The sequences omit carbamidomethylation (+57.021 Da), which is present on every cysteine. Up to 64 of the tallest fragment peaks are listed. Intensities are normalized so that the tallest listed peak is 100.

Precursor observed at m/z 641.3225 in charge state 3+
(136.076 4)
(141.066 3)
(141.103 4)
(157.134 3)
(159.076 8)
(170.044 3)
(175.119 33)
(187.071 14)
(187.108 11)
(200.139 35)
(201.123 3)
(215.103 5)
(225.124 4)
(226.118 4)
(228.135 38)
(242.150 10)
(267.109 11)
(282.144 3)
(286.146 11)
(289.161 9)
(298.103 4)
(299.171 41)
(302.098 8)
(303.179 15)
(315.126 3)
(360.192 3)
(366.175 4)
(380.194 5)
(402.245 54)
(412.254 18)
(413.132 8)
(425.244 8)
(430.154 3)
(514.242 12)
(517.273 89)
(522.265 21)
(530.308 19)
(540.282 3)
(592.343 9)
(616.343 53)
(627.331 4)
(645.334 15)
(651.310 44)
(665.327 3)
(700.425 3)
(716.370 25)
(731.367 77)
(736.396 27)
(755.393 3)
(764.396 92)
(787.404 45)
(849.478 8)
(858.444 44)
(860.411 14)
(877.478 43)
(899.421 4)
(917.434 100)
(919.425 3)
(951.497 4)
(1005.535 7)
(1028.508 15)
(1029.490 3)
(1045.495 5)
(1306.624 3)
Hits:
1) GDIVHELLQGEDVDVQR (very strong)
PTMs: none | Molecular formula: C81H132N24O30 | Error: -4.4 ppm | Matched intensity: 77% | Backbone bonds with an ion: 12 of 16 | Precursor neutral mass: 1920.946 Da
What each peak is: 159.08 -> internal GE-CO, 175.12 -> y1, 187.07 -> internal GE, 187.11 -> internal DV-CO, 200.14 -> internal VQ-CO, 215.10 -> internal DV, 228.14 -> internal VQ, 242.15 -> internal LQ, 267.11 -> internal HE, 299.17 -> internal LQG, 302.10 -> internal GED, 303.18 -> y2, 366.18 -> internal VHE, 380.19 -> internal HEL, 402.25 -> y3, 412.25 -> internal LLQG, 430.15 -> internal QGED, 514.24 -> y9-H2O^2+, 517.27 -> y4, 522.27 -> b5, 616.34 -> y5, 627.33 -> y11-H2O^2+, 651.31 -> b6, 731.37 -> y6, 736.40 -> a7, 764.40 -> b7, 849.48 -> a8, 860.41 -> y7, 877.48 -> b8, 899.42 -> y8-H2O, 917.43 -> y8, 1005.54 -> b9, 1045.50 -> y9, 1306.62 -> b12

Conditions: Material from Verticillium dahliae JR2 was analysed. Cleaved with trypsin. The instrument was Q Exactive HF. Note that fragments of known charge are reported as if singly charged.